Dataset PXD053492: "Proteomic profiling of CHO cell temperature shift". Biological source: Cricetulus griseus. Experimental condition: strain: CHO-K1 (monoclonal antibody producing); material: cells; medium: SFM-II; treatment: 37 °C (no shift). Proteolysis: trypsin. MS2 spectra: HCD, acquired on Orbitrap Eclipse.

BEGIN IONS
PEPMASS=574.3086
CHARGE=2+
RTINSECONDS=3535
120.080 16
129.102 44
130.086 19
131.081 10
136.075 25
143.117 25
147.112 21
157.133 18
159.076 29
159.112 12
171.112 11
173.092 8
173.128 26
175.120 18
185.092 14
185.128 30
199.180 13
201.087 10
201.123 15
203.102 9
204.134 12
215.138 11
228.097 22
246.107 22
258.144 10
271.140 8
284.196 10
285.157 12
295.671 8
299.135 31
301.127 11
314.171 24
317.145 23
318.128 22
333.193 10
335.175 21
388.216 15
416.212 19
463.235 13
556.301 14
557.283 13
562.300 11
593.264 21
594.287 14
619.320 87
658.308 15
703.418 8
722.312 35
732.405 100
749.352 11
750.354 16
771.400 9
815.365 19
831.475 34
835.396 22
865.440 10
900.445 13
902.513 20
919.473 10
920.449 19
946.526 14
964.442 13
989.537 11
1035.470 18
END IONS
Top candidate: TGSAVLGVQMGK
Reliability: high
Lower-ranked matches: nothing close
Theoretical neutral mass: 1146.6067 Da; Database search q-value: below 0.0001; Order not shown by the fragments: T1-G2
Assignments: 129.102 -> y1-H2O, 130.086 -> y1-NH3, 131.081 -> a2, 143.117 -> internal-AV-CO, 147.112 -> y1, 159.076 -> b2, 171.112 -> internal-AV, 204.134 -> y2, 228.097 -> b3-H2O, 246.107 -> b3, 258.144 -> internal-SAV, 284.196 -> internal-AVL, 285.157 -> internal-GVQ, 299.135 -> b4-H2O, 317.145 -> b4, 335.175 -> y3, 388.216 -> a5, 416.212 -> b5, 463.235 -> y4, 562.300 -> y5, 619.320 -> y6, 732.405 -> y7, 831.475 -> y8, 902.513 -> y9, 989.537 -> y10